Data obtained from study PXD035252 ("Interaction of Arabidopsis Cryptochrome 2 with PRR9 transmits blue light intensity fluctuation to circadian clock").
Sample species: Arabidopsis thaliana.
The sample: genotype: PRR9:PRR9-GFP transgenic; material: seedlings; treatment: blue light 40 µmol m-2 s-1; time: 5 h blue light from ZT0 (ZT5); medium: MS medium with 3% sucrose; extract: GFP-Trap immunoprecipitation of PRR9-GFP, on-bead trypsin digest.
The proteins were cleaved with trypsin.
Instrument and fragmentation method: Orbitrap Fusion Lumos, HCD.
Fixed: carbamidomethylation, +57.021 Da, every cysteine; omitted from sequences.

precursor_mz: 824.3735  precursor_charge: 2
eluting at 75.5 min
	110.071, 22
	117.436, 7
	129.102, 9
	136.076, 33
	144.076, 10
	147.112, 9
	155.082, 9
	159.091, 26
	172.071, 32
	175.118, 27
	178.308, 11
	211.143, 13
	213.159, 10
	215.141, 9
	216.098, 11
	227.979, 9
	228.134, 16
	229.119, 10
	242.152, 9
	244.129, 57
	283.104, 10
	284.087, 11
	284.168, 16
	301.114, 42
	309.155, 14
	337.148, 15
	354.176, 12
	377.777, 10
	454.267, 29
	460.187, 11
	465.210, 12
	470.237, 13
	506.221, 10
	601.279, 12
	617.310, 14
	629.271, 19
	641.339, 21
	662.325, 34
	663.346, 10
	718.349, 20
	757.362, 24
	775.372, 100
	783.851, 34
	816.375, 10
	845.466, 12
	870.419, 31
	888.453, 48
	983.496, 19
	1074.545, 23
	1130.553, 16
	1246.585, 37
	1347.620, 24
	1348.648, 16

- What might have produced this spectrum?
  NGETGDWIGTFEGHK
Conf.: very strong

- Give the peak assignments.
  110.071 Imm-H, 129.102 y(1)-H2O, 144.076 a(2), 147.112 y(1), 159.091 Imm-W, 172.071 b(2), 283.104 b(3)-H2O, 284.087 b(3)-NH3, 284.168 y(2), 301.114 b(3), 470.237 y(4), 617.310 y(5), 718.349 y(6), 757.362 y(7)-H2O, 775.372 y(7), 888.453 y(8), 1074.545 y(9), 1246.585 y(11), 1347.620 y(12)

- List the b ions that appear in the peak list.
  b2 and b3.

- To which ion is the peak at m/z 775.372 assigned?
  Ion y(7) is the peak at m/z 775.372: the last 7 residues (GTFEGHK), charge 1+.

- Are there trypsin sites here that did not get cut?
  Count: 0.